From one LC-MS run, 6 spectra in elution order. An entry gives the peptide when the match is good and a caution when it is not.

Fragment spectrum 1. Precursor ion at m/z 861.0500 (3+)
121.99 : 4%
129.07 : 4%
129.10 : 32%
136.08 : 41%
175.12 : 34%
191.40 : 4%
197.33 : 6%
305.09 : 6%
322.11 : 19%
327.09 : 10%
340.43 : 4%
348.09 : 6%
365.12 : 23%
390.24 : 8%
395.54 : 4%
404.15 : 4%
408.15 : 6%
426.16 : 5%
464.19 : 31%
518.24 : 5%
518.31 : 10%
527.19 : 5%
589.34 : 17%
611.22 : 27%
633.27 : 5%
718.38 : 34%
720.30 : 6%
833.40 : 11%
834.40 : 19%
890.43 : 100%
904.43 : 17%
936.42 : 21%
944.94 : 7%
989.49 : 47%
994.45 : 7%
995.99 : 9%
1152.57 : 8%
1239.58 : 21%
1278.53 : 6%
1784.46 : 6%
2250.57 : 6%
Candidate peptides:
#1 HQ(deam)GVMVGMGQKDC(cam)YVGDEAQSKR (tentative)
#2 HQGVMVGMGQKDC(cam)YVGDEAQSKR selected as M+1 (doubtful)
Organism: Homo sapiens
Ions assigned (first sequence):
121.99 : 4% [?]
129.07 : 4% [?]
129.10 : 32% [?]
136.08 : 41% [immonium Y]
175.12 : 34% [y(1)+]
191.40 : 4% [?]
197.33 : 6% [?]
305.09 : 6% [?]
322.11 : 19% [?]
327.09 : 10% [?]
340.43 : 4% [?]
348.09 : 6% [?]
365.12 : 23% [?]
390.24 : 8% [y(3)+]
395.54 : 4% [?]
404.15 : 4% [?]
408.15 : 6% [?]
426.16 : 5% [?]
464.19 : 31% [?]
518.24 : 5% [?]
518.31 : 10% [y(4)+]
527.19 : 5% [?]
589.34 : 17% [y(5)+]
611.22 : 27% [?]
633.27 : 5% [?]
718.38 : 34% [y(6)+]
720.30 : 6% [?]
833.40 : 11% [y(7)+]
834.40 : 19% [?]
890.43 : 100% [y(8)+]
904.43 : 17% [?]
936.42 : 21% [y(16)++]
944.94 : 7% [?]
989.49 : 47% [y(9)+]
994.45 : 7% [?]
995.99 : 9% [?]
1152.57 : 8% [y(10)+]
1239.58 : 21% [?]
1278.53 : 6% [?]
1784.46 : 6% [?]
2250.57 : 6% [?]

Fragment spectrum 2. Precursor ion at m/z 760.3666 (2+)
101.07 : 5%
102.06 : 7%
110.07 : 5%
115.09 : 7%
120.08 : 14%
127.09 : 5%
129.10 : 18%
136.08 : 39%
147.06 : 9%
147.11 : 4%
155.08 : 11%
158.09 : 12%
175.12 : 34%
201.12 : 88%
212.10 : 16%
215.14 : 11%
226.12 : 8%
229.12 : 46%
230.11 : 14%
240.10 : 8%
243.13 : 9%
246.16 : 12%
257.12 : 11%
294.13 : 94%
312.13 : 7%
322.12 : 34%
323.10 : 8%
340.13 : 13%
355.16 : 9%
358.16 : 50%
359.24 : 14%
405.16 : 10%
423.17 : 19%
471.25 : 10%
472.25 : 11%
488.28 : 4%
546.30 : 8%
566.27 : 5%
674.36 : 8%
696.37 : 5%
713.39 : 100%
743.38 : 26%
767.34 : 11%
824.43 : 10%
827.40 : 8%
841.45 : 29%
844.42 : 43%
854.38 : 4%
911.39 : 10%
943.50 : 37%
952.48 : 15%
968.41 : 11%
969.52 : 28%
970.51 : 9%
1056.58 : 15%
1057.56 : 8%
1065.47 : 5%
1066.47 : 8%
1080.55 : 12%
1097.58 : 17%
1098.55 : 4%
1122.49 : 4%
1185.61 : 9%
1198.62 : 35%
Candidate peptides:
#1 (carb)-MFTQQQPQELAR (confident)
Explained intensity: 50%
Organism: Homo sapiens
Ions assigned:
101.07 : 5% [immonium Q]
102.06 : 7% [immonium E]
110.07 : 5% [?]
115.09 : 7% [?]
120.08 : 14% [immonium F]
127.09 : 5% [?]
129.10 : 18% [?]
136.08 : 39% [?]
147.06 : 9% [a(1)+]
147.11 : 4% [?]
155.08 : 11% [?]
158.09 : 12% [y(1)-NH3+]
175.12 : 34% [y(1)+]
201.12 : 88% [?]
212.10 : 16% [internal TQ-H2O]
215.14 : 11% [internal EL-CO]
226.12 : 8% [internal QP]
229.12 : 46% [?]
230.11 : 14% [internal TQ]
240.10 : 8% [?]
243.13 : 9% [internal EL]
246.16 : 12% [y(2)+]
257.12 : 11% [internal QQ]
294.13 : 94% [a(2)+]
312.13 : 7% [?]
322.12 : 34% [b(2)+]
323.10 : 8% [?]
340.13 : 13% [?]
355.16 : 9% [internal PQE]
358.16 : 50% [?]
359.24 : 14% [y(3)+]
405.16 : 10% [b(3)-H2O+]
423.17 : 19% [b(3)+]
471.25 : 10% [?]
472.25 : 11% [?]
488.28 : 4% [y(4)+]
546.30 : 8% [?]
566.27 : 5% [?]
674.36 : 8% [?]
696.37 : 5% [y(6)-NH3+]
713.39 : 100% [y(6)+]
743.38 : 26% [?]
767.34 : 11% [?]
824.43 : 10% [y(7)-NH3+]
827.40 : 8% [?]
841.45 : 29% [y(7)+]
844.42 : 43% [?]
854.38 : 4% [?]
911.39 : 10% [?]
943.50 : 37% [?]
952.48 : 15% [y(8)-NH3+]
968.41 : 11% [?]
969.52 : 28% [y(8)+]
970.51 : 9% [?]
1056.58 : 15% [?]
1057.56 : 8% [?]
1065.47 : 5% [?]
1066.47 : 8% [?]
1080.55 : 12% [y(9)-NH3+]
1097.58 : 17% [?]
1098.55 : 4% [?]
1122.49 : 4% [?]
1185.61 : 9% [?]
1198.62 : 35% [y(10)+]

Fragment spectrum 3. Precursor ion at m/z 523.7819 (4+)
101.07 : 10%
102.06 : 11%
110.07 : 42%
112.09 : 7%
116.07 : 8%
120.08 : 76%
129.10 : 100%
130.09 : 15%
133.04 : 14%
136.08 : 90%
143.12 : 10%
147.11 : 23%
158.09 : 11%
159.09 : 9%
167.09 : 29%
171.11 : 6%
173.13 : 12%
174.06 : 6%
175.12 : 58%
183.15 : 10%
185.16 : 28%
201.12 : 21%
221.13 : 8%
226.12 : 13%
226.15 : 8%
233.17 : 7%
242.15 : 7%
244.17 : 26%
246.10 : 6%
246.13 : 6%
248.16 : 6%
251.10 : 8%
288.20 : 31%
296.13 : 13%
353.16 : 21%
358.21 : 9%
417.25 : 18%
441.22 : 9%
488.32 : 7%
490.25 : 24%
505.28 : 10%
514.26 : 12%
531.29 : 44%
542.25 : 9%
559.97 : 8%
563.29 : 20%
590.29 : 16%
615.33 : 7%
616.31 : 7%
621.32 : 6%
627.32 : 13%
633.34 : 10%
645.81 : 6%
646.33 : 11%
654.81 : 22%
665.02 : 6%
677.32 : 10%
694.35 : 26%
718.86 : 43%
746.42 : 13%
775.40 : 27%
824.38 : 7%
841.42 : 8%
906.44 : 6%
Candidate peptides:
#1 VLSDKLKEAETRAEFAER (confident)
Explained intensity: 30%
Organism: Homo sapiens
Ions assigned:
101.07 : 10% [?]
102.06 : 11% [immonium E]
110.07 : 42% [?]
112.09 : 7% [immonium R-NH3]
116.07 : 8% [?]
120.08 : 76% [immonium F]
129.10 : 100% [?]
130.09 : 15% [?]
133.04 : 14% [?]
136.08 : 90% [?]
143.12 : 10% [?]
147.11 : 23% [?]
158.09 : 11% [y(1)-NH3+]
159.09 : 9% [?]
167.09 : 29% [?]
171.11 : 6% [?]
173.13 : 12% [?]
174.06 : 6% [?]
175.12 : 58% [y(1)+]
183.15 : 10% [?]
185.16 : 28% [a(2)+]
201.12 : 21% [?]
221.13 : 8% [?]
226.12 : 13% [?]
226.15 : 8% [?]
233.17 : 7% [?]
242.15 : 7% [?]
244.17 : 26% [?]
246.10 : 6% [?]
246.13 : 6% [?]
248.16 : 6% [?]
251.10 : 8% [?]
288.20 : 31% [?]
296.13 : 13% [?]
353.16 : 21% [?]
358.21 : 9% [?]
417.25 : 18% [?]
441.22 : 9% [?]
488.32 : 7% [?]
490.25 : 24% [y(8)++]
505.28 : 10% [?]
514.26 : 12% [?]
531.29 : 44% [?]
542.25 : 9% [?]
559.97 : 8% [y(14)+++]
563.29 : 20% [?]
590.29 : 16% [y(10)++]
615.33 : 7% [?]
616.31 : 7% [?]
621.32 : 6% [?]
627.32 : 13% [y(16)+++]
633.34 : 10% [?]
645.81 : 6% [y(11)-H2O++]
646.33 : 11% [?]
654.81 : 22% [y(11)++]
665.02 : 6% [y(17)+++]
677.32 : 10% [?]
694.35 : 26% [?]
718.86 : 43% [y(12)++]
746.42 : 13% [?]
775.40 : 27% [y(13)++]
824.38 : 7% [?]
841.42 : 8% [?]
906.44 : 6% [?]

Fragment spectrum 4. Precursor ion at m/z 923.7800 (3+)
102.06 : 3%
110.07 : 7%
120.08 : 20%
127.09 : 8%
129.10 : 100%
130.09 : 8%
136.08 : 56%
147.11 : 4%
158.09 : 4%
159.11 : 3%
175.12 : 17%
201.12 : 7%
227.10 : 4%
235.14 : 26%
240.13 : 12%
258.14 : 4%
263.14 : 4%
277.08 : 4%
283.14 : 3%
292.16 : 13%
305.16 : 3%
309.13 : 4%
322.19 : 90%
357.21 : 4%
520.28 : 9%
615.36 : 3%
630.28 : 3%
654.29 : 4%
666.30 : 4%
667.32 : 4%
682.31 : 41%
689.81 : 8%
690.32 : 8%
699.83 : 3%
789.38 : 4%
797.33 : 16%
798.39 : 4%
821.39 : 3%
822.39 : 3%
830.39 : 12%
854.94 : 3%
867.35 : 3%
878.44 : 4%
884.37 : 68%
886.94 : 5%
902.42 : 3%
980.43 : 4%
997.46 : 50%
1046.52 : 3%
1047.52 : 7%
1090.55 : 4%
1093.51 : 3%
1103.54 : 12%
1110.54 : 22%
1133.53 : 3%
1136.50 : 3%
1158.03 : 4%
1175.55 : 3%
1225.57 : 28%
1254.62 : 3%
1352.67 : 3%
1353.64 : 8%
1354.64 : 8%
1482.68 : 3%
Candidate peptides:
#1 VYKEM(ox)YKTDLEKDIISDTSGDFR (confident)
Explained intensity: 72%
Ions assigned:
102.06 : 3% [immonium E]
110.07 : 7% [?]
120.08 : 20% [immonium F]
127.09 : 8% [?]
129.10 : 100% [?]
130.09 : 8% [?]
136.08 : 56% [immonium Y]
147.11 : 4% [?]
158.09 : 4% [y(1)-NH3+]
159.11 : 3% [?]
175.12 : 17% [y(1)+]
201.12 : 7% [internal IS]
227.10 : 4% [?]
235.14 : 26% [a(2)+]
240.13 : 12% [internal KE-H2O]
258.14 : 4% [internal KE]
263.14 : 4% [b(2)+]
277.08 : 4% [internal EM(ox)]
283.14 : 3% [?]
292.16 : 13% [internal YK]
305.16 : 3% [y(2)-NH3+]
309.13 : 4% [?]
322.19 : 90% [y(2)+]
357.21 : 4% [internal KDI]
520.28 : 9% [b(4)+]
615.36 : 3% [?]
630.28 : 3% [?]
654.29 : 4% [?]
666.30 : 4% [?]
667.32 : 4% [?]
682.31 : 41% [y(6)+]
689.81 : 8% [?]
690.32 : 8% [?]
699.83 : 3% [b(11)-H2O++]
789.38 : 4% [y(14)-H2O++]
797.33 : 16% [y(7)+]
798.39 : 4% [y(14)++]
821.39 : 3% [b(13)-H2O++]
822.39 : 3% [?]
830.39 : 12% [b(6)+]
854.94 : 3% [?]
867.35 : 3% [y(8)-NH3+]
878.44 : 4% [b(14)-NH3++]
884.37 : 68% [y(8)+]
886.94 : 5% [b(14)++]
902.42 : 3% [?]
980.43 : 4% [y(9)-NH3+]
997.46 : 50% [y(9)+]
1046.52 : 3% [?]
1047.52 : 7% [?]
1090.55 : 4% [?]
1093.51 : 3% [y(10)-NH3+]
1103.54 : 12% [?]
1110.54 : 22% [y(10)+]
1133.53 : 3% [?]
1136.50 : 3% [?]
1158.03 : 4% [?]
1175.55 : 3% [?]
1225.57 : 28% [y(11)+]
1254.62 : 3% [?]
1352.67 : 3% [b(11)-CH4SO+]
1353.64 : 8% [y(12)+]
1354.64 : 8% [y(12)+ M+1]
1482.68 : 3% [y(13)+]

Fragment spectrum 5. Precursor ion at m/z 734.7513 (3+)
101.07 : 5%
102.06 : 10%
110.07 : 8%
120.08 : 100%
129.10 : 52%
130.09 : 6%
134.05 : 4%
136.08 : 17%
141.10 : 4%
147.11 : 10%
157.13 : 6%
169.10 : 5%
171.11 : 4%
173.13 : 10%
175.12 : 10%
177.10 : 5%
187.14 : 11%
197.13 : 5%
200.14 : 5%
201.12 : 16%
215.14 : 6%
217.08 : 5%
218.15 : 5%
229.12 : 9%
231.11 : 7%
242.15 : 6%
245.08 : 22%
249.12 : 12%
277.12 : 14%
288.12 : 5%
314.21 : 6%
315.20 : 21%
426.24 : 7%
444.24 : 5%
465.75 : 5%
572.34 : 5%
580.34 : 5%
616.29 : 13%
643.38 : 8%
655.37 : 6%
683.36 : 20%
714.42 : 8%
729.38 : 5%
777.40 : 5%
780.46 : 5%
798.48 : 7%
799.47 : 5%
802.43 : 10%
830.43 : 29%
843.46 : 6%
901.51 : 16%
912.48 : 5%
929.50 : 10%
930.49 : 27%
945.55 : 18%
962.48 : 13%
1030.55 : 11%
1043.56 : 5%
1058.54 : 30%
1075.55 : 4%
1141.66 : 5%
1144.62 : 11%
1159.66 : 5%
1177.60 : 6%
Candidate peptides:
#1 KLGALLDSFITISEAAKEPAK (confident)
Explained intensity: 58%
Organism: Homo sapiens
Ions assigned:
101.07 : 5% [?]
102.06 : 10% [immonium E]
110.07 : 8% [?]
120.08 : 100% [immonium F]
129.10 : 52% [y(1)-H2O+]
130.09 : 6% [y(1)-NH3+]
134.05 : 4% [?]
136.08 : 17% [?]
141.10 : 4% [b(3)-H2O++]
147.11 : 10% [y(1)+]
157.13 : 6% [?]
169.10 : 5% [internal PA]
171.11 : 4% [internal LG]
173.13 : 10% [?]
175.12 : 10% [?]
177.10 : 5% [?]
187.14 : 11% [internal IT-CO]
197.13 : 5% [internal IT-H2O]
200.14 : 5% [y(2)-H2O+]
201.12 : 16% [y(2)-NH3+]
215.14 : 6% [internal IT]
217.08 : 5% [internal SE]
218.15 : 5% [y(2)+]
229.12 : 9% [internal LD]
231.11 : 7% [?]
242.15 : 6% [internal LGA]
245.08 : 22% [?]
249.12 : 12% [?]
277.12 : 14% [?]
288.12 : 5% [internal SEA]
314.21 : 6% [?]
315.20 : 21% [y(3)+]
426.24 : 7% [y(4)-H2O+]
444.24 : 5% [y(4)+]
465.75 : 5% [y(9)++]
572.34 : 5% [y(5)+]
580.34 : 5% [b(11)++]
616.29 : 13% [?]
643.38 : 8% [y(6)+]
655.37 : 6% [?]
683.36 : 20% [?]
714.42 : 8% [y(7)+]
729.38 : 5% [?]
777.40 : 5% [?]
780.46 : 5% [b(8)-H2O+]
798.48 : 7% [b(8)+]
799.47 : 5% [?]
802.43 : 10% [?]
830.43 : 29% [?]
843.46 : 6% [y(8)+]
901.51 : 16% [?]
912.48 : 5% [y(9)-H2O+]
929.50 : 10% [?]
930.49 : 27% [y(9)+]
945.55 : 18% [b(9)+]
962.48 : 13% [?]
1030.55 : 11% [?]
1043.56 : 5% [y(10)+]
1058.54 : 30% [?]
1075.55 : 4% [?]
1141.66 : 5% [b(11)-H2O+]
1144.62 : 11% [y(11)+]
1159.66 : 5% [b(11)+]
1177.60 : 6% [?]

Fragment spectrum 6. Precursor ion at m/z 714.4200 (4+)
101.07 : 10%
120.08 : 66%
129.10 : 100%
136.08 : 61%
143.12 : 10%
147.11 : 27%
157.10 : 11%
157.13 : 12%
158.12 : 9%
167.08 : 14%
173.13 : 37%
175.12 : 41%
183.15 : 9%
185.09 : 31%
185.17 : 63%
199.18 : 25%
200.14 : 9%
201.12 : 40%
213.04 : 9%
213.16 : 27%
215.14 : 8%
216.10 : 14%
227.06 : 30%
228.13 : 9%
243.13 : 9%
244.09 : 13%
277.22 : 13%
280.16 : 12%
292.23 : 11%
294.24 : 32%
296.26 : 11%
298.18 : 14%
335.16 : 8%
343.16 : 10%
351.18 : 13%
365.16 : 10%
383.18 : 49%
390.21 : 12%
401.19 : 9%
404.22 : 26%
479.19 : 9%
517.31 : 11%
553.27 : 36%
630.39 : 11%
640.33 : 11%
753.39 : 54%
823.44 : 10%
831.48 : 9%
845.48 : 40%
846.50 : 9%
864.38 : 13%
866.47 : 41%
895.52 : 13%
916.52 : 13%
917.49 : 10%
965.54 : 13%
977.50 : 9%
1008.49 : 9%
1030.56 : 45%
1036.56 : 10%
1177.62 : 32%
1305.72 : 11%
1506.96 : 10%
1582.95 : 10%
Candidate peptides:
#1 VLPSIVNEVLKSVVAKFNASQLITQR selected as M+1 (fairly confident)
Explained intensity: 35%
Organism: Homo sapiens
Ions assigned:
101.07 : 10% [immonium Q]
120.08 : 66% [immonium F]
129.10 : 100% [?]
136.08 : 61% [?]
143.12 : 10% [?]
147.11 : 27% [?]
157.10 : 11% [?]
157.13 : 12% [?]
158.12 : 9% [?]
167.08 : 14% [?]
173.13 : 37% [?]
175.12 : 41% [y(1)+]
183.15 : 9% [?]
185.09 : 31% [?]
185.17 : 63% [a(2)+]
199.18 : 25% [?]
200.14 : 9% [?]
201.12 : 40% [?]
213.04 : 9% [?]
213.16 : 27% [b(2)+]
215.14 : 8% [?]
216.10 : 14% [?]
227.06 : 30% [?]
228.13 : 9% [?]
243.13 : 9% [?]
244.09 : 13% [?]
277.22 : 13% [?]
280.16 : 12% [internal LPS-H2O]
292.23 : 11% [?]
294.24 : 32% [?]
296.26 : 11% [?]
298.18 : 14% [internal LPS]
335.16 : 8% [?]
343.16 : 10% [internal VNE]
351.18 : 13% [?]
365.16 : 10% [?]
383.18 : 49% [?]
390.21 : 12% [internal KFN]
401.19 : 9% [?]
404.22 : 26% [y(3)+]
479.19 : 9% [?]
517.31 : 11% [y(4)+]
553.27 : 36% [?]
630.39 : 11% [y(5)+]
640.33 : 11% [internal PSIVNE]
753.39 : 54% [?]
823.44 : 10% [?]
831.48 : 9% [y(15)++]
845.48 : 40% [y(7)+]
846.50 : 9% [?]
864.38 : 13% [?]
866.47 : 41% [?]
895.52 : 13% [y(16)++]
916.52 : 13% [y(8)+]
917.49 : 10% [?]
965.54 : 13% [?]
977.50 : 9% [?]
1008.49 : 9% [?]
1030.56 : 45% [y(9)+]
1036.56 : 10% [?]
1177.62 : 32% [y(10)+]
1305.72 : 11% [y(11)+]
1506.96 : 10% [?]
1582.95 : 10% [?]

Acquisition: The sample derives from Homo sapiens. The digestion used trypsin. The method of fragmentation was HCD.